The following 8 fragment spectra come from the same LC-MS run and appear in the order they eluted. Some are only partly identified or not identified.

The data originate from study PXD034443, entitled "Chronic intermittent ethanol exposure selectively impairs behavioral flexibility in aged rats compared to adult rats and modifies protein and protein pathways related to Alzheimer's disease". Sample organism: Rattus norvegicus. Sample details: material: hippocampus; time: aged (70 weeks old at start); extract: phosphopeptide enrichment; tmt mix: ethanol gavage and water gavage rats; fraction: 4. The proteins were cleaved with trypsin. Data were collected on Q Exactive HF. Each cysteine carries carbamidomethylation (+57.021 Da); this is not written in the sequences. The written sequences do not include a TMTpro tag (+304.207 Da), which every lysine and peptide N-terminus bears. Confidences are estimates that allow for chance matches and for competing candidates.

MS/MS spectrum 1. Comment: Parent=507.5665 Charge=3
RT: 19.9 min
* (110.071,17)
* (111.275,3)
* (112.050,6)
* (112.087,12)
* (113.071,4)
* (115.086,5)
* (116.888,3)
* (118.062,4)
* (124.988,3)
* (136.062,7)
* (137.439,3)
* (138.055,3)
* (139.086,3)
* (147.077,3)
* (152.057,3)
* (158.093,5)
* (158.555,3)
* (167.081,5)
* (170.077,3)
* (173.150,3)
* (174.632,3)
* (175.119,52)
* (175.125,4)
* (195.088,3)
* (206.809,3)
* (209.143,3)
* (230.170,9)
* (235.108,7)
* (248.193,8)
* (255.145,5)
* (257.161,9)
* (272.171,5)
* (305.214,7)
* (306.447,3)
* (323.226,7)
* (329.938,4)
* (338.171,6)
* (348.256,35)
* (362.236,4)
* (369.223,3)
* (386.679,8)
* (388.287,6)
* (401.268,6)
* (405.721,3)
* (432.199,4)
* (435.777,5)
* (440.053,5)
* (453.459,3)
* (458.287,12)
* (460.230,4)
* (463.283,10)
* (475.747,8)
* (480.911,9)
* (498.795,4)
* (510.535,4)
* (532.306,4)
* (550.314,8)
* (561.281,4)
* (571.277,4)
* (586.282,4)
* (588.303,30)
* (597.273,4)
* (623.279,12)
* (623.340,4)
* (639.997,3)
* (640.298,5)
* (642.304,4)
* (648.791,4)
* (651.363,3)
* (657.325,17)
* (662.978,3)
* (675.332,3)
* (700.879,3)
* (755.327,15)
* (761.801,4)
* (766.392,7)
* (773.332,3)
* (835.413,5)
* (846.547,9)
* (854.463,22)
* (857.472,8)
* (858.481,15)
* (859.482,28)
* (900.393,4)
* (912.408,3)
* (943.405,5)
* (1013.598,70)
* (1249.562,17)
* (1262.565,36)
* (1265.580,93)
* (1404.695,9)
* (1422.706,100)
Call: GTSTDS[Phospho]PCRR - 0.98
PTMs: phosphorylation on S6 | Calculated monoisotopic mass: 1519.6775 Da | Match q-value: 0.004
Peak annotations: {"112.087": "imm. R-NH3", "158.093": "y1-NH3", "175.119": "y1", "305.214": "whole tag", "362.236": "b1", "386.679": "y6-H3PO4++", "463.283": "b2", "532.306": "b3-H2O", "550.314": "b3", "571.277": "y4-NH3", "588.303": "y4", "651.363": "b4", "657.325": "y5-H3PO4", "766.392": "b5", "835.413": "b6-H3PO4"}

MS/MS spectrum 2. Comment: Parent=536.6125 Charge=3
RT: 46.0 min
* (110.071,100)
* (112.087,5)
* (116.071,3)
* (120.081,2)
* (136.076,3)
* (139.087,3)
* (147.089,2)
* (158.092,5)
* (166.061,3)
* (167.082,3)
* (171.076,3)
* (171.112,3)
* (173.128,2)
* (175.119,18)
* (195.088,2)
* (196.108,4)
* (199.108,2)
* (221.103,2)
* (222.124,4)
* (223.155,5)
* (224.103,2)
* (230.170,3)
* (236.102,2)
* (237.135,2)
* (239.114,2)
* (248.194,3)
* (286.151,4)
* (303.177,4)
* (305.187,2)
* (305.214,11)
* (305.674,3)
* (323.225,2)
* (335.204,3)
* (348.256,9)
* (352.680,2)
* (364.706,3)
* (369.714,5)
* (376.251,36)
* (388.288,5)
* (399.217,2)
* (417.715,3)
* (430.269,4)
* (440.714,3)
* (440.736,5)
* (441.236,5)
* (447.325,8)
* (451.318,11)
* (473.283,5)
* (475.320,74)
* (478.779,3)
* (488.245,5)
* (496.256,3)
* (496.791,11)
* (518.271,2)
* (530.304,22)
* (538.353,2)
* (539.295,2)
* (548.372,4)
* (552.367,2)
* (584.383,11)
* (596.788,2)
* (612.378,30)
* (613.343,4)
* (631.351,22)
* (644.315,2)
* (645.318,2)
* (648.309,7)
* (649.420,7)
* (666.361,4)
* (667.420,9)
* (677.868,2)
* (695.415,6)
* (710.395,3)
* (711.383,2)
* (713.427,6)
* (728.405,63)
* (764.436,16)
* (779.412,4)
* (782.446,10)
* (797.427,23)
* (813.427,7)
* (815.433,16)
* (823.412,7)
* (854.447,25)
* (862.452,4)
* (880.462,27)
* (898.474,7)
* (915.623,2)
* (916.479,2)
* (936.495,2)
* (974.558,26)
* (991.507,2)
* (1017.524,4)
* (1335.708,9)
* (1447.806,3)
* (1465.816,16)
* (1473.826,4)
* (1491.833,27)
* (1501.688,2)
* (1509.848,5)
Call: AVHTS[Phospho]PTGGLGAR - 0.99
PTMs: phosphorylation on S5 | Calculated monoisotopic mass: 1606.8153 Da | Protein: Phospholipid phosphatase-related protein type 4 (Plppr4, Q7TMB7)
Peak annotations: {"110.071": "imm. H", "112.087": "imm. R-NH3", "158.092": "y1-NH3", "171.112": "internal GL", "175.119": "y1", "199.108": "internal PT", "221.103": "internal HT-H2O", "237.135": "internal VH", "239.114": "internal HT", "286.151": "y3-NH3", "303.177": "y3", "305.214": "whole tag", "348.256": "a1", "364.706": "y8++", "376.251": "b1", "399.217": "y9-H3PO4++", "440.714": "b5++", "447.325": "a2", "473.283": "y5", "475.320": "b2", "518.271": "y11-H3PO4++", "530.304": "y6", "584.383": "a3", "596.788": "b9++", "612.378": "b3", "613.343": "y7-H2O", "631.351": "y7", "695.415": "b4-H2O", "710.395": "y8-H2O", "711.383": "y8-NH3", "713.427": "b4", "728.405": "y8", "782.446": "b5-H3PO4", "797.427": "y9-H3PO4", "898.474": "y10-H3PO4"}

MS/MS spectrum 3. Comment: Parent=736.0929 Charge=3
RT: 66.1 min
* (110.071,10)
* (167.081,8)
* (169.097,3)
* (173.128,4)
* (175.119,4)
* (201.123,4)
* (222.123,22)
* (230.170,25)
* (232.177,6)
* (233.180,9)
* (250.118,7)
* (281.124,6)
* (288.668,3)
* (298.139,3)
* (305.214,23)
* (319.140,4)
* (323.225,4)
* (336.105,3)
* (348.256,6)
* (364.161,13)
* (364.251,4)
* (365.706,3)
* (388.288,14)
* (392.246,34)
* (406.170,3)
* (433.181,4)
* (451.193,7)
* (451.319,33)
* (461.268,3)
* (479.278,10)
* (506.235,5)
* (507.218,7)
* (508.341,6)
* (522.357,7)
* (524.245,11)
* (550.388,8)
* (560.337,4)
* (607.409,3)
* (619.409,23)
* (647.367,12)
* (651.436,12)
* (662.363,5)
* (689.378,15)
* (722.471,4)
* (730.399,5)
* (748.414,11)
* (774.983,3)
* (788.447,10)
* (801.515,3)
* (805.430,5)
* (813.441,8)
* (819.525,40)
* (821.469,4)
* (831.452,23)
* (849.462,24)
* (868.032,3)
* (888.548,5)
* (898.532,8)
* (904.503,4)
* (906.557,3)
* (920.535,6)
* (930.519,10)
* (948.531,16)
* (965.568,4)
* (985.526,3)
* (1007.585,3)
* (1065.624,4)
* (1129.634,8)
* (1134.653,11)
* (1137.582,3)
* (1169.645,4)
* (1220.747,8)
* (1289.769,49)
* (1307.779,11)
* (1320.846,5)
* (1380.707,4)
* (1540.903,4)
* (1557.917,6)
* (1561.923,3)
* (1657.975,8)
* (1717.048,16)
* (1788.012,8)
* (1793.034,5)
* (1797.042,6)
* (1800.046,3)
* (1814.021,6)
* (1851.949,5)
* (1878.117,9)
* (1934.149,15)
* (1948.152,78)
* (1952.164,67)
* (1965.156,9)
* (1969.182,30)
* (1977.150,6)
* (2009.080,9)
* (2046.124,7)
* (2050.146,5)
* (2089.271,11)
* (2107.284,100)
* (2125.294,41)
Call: SPAEVKS[Phospho]PATVK - 0.99
PTMs: phosphorylation on S7 | Calculated monoisotopic mass: 2205.2592 Da | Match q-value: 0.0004 | Protein: Neurofilament heavy polypeptide (Nefh, P16884)
Peak annotations: {"298.139": "internal PAE", "305.214": "whole tag", "364.251": "a1", "392.246": "b1", "451.319": "y1", "550.388": "y2", "560.337": "b3", "651.436": "y3", "689.378": "b4", "722.471": "y4", "774.983": "y9-H3PO4++", "788.447": "b5", "801.515": "y5-H2O", "819.525": "y5", "888.548": "y6-H3PO4", "1220.747": "b6", "1289.769": "b7-H3PO4", "1320.846": "y7-H3PO4", "1657.975": "b11-H3PO4", "1717.048": "y11-H3PO4"}

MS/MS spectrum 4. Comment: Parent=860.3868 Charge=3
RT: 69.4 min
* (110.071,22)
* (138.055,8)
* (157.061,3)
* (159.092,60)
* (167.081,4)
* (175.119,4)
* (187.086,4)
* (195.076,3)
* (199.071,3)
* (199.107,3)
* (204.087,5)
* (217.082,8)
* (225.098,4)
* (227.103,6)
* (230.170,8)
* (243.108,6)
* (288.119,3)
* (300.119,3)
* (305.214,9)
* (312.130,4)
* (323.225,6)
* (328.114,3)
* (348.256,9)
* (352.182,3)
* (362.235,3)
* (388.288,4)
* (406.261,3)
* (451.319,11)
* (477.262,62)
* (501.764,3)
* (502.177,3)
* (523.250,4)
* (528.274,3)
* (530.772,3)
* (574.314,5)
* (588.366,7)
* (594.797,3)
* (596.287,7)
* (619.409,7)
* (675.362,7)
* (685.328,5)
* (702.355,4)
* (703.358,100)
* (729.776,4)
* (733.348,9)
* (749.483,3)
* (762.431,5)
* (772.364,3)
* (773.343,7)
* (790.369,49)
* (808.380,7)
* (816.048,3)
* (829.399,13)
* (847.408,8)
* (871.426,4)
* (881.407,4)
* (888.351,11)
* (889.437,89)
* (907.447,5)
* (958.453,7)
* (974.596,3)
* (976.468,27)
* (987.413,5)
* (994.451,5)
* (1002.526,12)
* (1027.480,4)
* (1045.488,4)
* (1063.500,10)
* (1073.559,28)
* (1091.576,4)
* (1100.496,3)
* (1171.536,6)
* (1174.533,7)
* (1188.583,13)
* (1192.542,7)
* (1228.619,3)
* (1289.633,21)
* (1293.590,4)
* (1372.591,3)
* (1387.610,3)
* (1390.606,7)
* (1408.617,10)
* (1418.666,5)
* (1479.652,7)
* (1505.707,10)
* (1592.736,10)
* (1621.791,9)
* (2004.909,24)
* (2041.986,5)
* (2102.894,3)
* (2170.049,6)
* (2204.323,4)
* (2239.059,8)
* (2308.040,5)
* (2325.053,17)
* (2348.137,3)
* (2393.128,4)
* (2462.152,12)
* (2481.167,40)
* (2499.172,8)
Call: GDPEWSSETDALVGHRQS[Phospho]HS - 0.95
PTMs: phosphorylation on S18 | Calculated monoisotopic mass: 2578.1410 Da | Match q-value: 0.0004
Peak annotations: {"110.071": "imm. H", "159.092": "imm. W", "199.071": "internal SE-H2O", "199.107": "internal PE-CO", "217.082": "internal SE", "225.098": "y2-H2O", "227.103": "internal PE", "243.108": "y2", "288.119": "internal TDA", "305.214": "whole tag", "312.130": "y3-H3PO4", "362.235": "b1", "477.262": "b2", "501.764": "y9-H3PO4++", "574.314": "b3", "594.797": "y11-H3PO4++", "596.287": "y5-H3PO4", "675.362": "a4", "703.358": "b4", "733.348": "y6-H3PO4", "790.369": "y7-H3PO4", "871.426": "b5-H2O", "888.351": "y7", "889.437": "b5", "958.453": "b6-H2O", "976.468": "b6", "987.413": "y8", "1002.526": "y9-H3PO4", "1045.488": "b7-H2O", "1063.500": "b7", "1073.559": "y10-H3PO4", "1100.496": "y9", "1171.536": "y10", "1174.533": "b8-H2O", "1188.583": "y11-H3PO4", "1192.542": "b8", "1289.633": "y12-H3PO4", "1293.590": "b9", "1387.610": "y12", "1390.606": "b10-H2O", "1408.617": "b10", "1418.666": "y13-H3PO4", "1479.652": "b11", "1505.707": "y14-H3PO4", "1592.736": "b12", "2004.909": "y18-H3PO4", "2041.986": "b16", "2102.894": "y18", "2170.049": "b17", "2239.059": "b18-H3PO4"}

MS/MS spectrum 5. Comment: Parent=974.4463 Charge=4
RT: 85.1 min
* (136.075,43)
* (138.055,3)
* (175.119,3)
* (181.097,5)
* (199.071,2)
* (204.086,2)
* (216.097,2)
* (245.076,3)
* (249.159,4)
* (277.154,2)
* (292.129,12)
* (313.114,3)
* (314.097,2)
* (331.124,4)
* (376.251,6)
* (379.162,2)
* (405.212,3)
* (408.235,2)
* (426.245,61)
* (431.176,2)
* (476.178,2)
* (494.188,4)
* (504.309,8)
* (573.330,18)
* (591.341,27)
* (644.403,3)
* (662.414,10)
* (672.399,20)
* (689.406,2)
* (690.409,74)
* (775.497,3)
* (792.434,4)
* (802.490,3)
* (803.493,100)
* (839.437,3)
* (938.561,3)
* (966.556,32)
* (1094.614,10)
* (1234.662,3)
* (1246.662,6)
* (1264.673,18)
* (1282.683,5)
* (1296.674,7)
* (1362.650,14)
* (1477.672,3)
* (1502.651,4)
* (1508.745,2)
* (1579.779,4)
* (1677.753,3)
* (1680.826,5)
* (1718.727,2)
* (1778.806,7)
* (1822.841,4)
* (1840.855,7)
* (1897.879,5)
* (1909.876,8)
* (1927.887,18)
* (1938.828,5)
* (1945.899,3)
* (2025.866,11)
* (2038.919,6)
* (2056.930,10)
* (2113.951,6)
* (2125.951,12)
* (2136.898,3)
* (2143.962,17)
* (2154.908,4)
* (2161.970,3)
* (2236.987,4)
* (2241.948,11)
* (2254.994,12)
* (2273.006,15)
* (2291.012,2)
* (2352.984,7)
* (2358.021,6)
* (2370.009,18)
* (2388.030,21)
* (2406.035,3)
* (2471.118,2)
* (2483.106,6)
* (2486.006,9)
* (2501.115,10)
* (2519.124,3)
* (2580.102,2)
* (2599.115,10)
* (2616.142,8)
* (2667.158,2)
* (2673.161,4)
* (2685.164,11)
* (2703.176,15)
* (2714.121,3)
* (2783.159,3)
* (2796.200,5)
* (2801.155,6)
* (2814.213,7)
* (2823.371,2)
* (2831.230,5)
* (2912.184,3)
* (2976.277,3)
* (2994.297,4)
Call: AQSVLYQSDLDESESCTAEDGATSRPLSS[Phospho]PPGR - 0.90; AQSVLYQSDLDESESCTAEDGATSRPLS[Phospho]SPPGR - 0.10
PTMs: phosphorylation on S29 | Calculated monoisotopic mass: 3893.7587 Da | Protein: Adhesion G protein-coupled receptor L1 (Adgrl1, O88917)
Peak annotations, taking the likeliest candidate: {"136.075": "imm. Y", "175.119": "y1", "216.097": "internal QS", "245.076": "internal DE", "249.159": "internal LY-CO", "277.154": "internal LY", "292.129": "internal YQ", "313.114": "internal QSD-H2O", "331.124": "internal QSD", "376.251": "b1", "379.162": "internal YQS", "405.212": "internal LYQ", "408.235": "y4-H2O", "426.245": "y4", "431.176": "internal SDLD", "494.188": "internal YQSD", "504.309": "b2", "573.330": "b3-H2O", "591.341": "b3", "662.414": "a4", "672.399": "b4-H2O", "690.409": "b4", "775.497": "a5", "792.434": "y8-H3PO4", "803.493": "b5", "938.561": "a6", "966.556": "b6", "1094.614": "b7", "1264.673": "y13-H3PO4", "1296.674": "b9", "1362.650": "y13", "1477.672": "y14", "1508.745": "y15-H3PO4", "1579.779": "y16-H3PO4", "1677.753": "y16", "1680.826": "y17-H3PO4", "1778.806": "y17", "1840.855": "y18-H3PO4", "1927.887": "y19-H3PO4", "1938.828": "y18", "2025.866": "y19", "2056.930": "y20-H3PO4", "2136.898": "y20-H2O", "2143.962": "y21-H3PO4", "2154.908": "y20", "2241.948": "y21", "2273.006": "y22-H3PO4", "2352.984": "y22-H2O", "2388.030": "y23-H3PO4", "2486.006": "y23", "2501.115": "y24-H3PO4", "2616.142": "y25-H3PO4", "2703.176": "y26-H3PO4", "2714.121": "y25", "2783.159": "y26-H2O", "2801.155": "y26", "2831.230": "b24-H2O", "2912.184": "y27-NH3", "2994.297": "y28-H3PO4"}

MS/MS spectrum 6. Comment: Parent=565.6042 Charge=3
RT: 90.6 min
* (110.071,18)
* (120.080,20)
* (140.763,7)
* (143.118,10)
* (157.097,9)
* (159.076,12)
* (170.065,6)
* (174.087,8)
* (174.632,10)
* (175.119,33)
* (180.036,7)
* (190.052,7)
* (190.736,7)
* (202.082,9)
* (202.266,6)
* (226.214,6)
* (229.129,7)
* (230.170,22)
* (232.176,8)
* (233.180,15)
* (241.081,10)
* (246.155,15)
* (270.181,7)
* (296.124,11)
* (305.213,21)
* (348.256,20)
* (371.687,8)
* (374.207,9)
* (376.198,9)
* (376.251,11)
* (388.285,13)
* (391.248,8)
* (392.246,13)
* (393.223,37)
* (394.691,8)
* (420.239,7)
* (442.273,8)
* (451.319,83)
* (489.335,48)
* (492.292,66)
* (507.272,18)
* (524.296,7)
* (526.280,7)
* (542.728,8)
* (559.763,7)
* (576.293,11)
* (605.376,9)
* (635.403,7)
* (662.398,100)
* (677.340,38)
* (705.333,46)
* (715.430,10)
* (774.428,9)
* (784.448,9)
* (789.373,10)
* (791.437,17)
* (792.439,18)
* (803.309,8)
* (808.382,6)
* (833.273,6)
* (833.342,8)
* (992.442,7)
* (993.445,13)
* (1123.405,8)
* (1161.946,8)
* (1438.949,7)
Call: SDS[Phospho]ETEGLVFAR - 0.98
PTMs: phosphorylation on S3 | Calculated monoisotopic mass: 1693.7885 Da | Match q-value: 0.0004 | Protein: Band 4.1-like protein 1 (Epb41l1, Q9WTP0)
Peak annotations: {"120.080": "imm. F", "175.119": "y1", "229.129": "y2-NH3", "246.155": "y2", "270.181": "internal GLV", "305.213": "whole tag", "376.198": "y3-NH3", "392.246": "b1", "393.223": "y3", "492.292": "y4", "507.272": "b2", "576.293": "b3-H3PO4", "605.376": "y5", "662.398": "y6", "705.333": "b4-H3PO4", "791.437": "y7", "792.439": "y7 isotope", "803.309": "b4", "992.442": "b7-H3PO4"}

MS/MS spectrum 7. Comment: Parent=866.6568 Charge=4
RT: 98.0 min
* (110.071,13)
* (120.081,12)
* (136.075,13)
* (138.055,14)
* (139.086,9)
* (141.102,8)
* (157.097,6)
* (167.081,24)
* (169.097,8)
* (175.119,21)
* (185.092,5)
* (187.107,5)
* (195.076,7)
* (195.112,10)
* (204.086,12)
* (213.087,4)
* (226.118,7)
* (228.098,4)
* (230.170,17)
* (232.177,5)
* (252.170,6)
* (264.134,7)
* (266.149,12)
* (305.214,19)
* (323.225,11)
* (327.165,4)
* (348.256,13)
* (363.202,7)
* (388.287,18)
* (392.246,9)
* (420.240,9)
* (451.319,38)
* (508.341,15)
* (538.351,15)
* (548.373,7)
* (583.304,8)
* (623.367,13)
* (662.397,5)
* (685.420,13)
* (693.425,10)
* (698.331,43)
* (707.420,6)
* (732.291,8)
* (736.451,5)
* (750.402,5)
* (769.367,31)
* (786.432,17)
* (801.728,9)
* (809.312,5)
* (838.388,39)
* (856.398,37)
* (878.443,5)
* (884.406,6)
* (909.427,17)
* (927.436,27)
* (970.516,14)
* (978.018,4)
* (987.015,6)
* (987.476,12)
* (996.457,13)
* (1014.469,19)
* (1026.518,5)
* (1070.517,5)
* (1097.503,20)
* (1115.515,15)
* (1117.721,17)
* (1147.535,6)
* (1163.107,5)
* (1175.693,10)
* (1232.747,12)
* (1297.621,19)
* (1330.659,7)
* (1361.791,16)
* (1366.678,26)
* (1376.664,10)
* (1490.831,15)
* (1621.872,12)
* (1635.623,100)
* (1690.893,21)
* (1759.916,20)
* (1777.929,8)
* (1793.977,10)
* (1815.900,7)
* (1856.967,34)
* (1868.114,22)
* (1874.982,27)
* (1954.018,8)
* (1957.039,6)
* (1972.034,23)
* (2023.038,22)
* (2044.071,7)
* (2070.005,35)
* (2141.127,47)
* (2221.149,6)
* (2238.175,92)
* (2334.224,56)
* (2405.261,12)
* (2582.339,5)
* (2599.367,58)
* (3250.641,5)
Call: DYNASASTIS[Phospho]PPSS[Phospho]MEEDKFSK - 0.45; DYNASASTIS[Phospho]PPS[Phospho]SMEEDKFSK - 0.35; none of these - 0.20
Protein: Microtubule-associated protein 1B (Map1b, P15205)
Peak annotations, taking the likeliest candidate: {"120.081": "imm. F", "136.075": "imm. Y", "305.214": "whole tag", "392.246": "a1", "420.240": "b1", "451.319": "y1", "538.351": "y2", "583.304": "b2", "685.420": "y3", "838.388": "b5-NH3", "909.427": "b6-NH3", "996.457": "b7-NH3", "1097.503": "b8-NH3", "1117.721": "y4", "1232.747": "y5", "1361.791": "y6", "1490.831": "y7", "1621.872": "y8", "1690.893": "y9-H3PO4", "1777.929": "y10-H3PO4", "1874.982": "y11-H3PO4", "1972.034": "y12-H3PO4", "2070.005": "y12"}

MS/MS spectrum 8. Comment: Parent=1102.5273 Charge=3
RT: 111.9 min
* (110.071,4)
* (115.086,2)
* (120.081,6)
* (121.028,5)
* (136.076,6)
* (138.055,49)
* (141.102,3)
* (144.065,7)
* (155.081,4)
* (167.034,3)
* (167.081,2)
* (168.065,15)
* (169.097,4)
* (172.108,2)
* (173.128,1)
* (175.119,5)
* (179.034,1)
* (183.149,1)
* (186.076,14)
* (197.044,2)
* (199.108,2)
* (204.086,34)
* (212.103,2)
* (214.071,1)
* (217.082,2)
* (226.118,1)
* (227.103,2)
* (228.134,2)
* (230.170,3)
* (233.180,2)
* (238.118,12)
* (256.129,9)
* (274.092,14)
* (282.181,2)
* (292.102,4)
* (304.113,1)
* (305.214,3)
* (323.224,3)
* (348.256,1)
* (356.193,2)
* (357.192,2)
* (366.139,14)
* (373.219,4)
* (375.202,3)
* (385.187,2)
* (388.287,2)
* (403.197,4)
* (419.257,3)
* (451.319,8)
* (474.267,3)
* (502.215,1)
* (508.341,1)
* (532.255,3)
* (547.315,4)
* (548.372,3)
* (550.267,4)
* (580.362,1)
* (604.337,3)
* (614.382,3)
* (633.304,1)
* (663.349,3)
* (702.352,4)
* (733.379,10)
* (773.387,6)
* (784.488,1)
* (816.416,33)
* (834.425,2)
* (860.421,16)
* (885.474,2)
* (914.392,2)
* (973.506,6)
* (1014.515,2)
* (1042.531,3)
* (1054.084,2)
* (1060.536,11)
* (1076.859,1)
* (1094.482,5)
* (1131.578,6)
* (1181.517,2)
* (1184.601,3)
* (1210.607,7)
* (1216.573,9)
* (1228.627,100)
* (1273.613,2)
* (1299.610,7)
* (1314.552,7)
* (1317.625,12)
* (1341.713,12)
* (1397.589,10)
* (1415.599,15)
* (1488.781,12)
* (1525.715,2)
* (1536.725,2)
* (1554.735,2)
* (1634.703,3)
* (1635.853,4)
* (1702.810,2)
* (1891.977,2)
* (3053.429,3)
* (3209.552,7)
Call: NQGET[Phospho]PTSDTPGTFFLPASLSANNTPTR - 0.95
PTMs: phosphorylation on T5 | Calculated monoisotopic mass: 3304.5574 Da | Protein: Cell division cycle 23 (Cdc23, A0A8I6AB31)
Peak annotations: {"120.081": "imm. F", "141.102": "internal PA-CO", "155.081": "internal PG", "169.097": "internal PA", "175.119": "y1", "199.108": "internal PT", "217.082": "internal DT", "238.118": "internal TPG-H2O", "256.129": "internal TPG", "282.181": "internal LPA", "304.113": "internal TSD", "305.214": "whole tag", "356.193": "y3-NH3", "373.219": "y3", "403.197": "internal PGTF", "419.257": "b1", "474.267": "y4", "502.215": "internal PTSDT", "547.315": "b2", "550.267": "internal PGTFF", "604.337": "b3", "663.349": "internal PGTFFL", "702.352": "y6", "733.379": "b4", "773.387": "y7", "816.416": "b5-H3PO4", "860.421": "y8", "914.392": "b5", "973.506": "y9", "1014.515": "b7-H3PO4", "1042.531": "y10-H2O", "1060.536": "y10", "1094.482": "b7-H2O", "1131.578": "y11", "1181.517": "b8-H2O", "1210.607": "y12-H2O", "1216.573": "b9-H3PO4", "1228.627": "y12", "1314.552": "b9", "1317.625": "b10-H3PO4", "1341.713": "y13", "1397.589": "b10-H2O", "1415.599": "b10", "1488.781": "y14", "1635.853": "y15"}